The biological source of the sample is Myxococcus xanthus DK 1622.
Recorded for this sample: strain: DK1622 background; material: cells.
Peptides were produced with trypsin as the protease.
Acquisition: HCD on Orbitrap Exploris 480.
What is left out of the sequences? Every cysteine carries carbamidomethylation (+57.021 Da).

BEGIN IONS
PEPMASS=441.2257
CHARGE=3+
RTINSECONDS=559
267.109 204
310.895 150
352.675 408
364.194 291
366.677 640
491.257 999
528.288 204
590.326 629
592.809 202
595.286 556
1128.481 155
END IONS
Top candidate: HESALGHVTGSAR 90%
Modified residues: none
Calculated mass: 1320.6535 Da
Error: +1.4 ppm
Bonds covered: 5 of 12
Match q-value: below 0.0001
From protein: xanthine dehydrogenase (MXAN_3143, Q1D7M7)
Organism: Myxococcus xanthus
Observed mass: 1320.655 Da
Residues whose order the peaks leave open: S3-G6, T9-R13
Annotation:
m/z 267.109: b2
m/z 364.194: y7 2+
m/z 366.677: b7 2+
m/z 491.257: y5
m/z 528.288: y11 2+
m/z 590.326: y6
m/z 592.809: y12 2+
m/z 595.286: b6